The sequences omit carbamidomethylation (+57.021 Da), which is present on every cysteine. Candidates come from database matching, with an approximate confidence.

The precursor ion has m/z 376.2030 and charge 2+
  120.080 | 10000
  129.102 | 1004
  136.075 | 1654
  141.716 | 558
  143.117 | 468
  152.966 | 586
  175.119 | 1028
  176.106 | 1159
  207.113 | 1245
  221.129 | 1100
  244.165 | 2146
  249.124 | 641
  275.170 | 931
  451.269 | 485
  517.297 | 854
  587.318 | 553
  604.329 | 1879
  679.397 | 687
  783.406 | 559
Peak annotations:
  120.08 immonium F
  129.10 y1-H2O
  207.11 a2
  244.17 y2
  517.30 y5
  604.33 y6
Proposed peptides:
1) FSTTAPK | 95%
PTMs: none | Molecular formula: C34H54N8O11 | Monoisotopic mass: 750.3912 Da | Matched intensity: 62% | Protein match: Serum response factor-binding protein 1 (CELE_F18C12.3, G5EFM7) | Location: 430-436 | Precursor neutral mass: 750.391 Da | Order taken from the database: T3-A5, P6-K7

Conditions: Sample species: Caenorhabditis elegans. Recorded for this sample: material: embryos; treatment: heat stress (26 °C); extract: GFP-Trap immunoprecipitation. Peptides were produced with trypsin as the protease. Spectra from Orbitrap Exploris 480, fragmentation method HCD.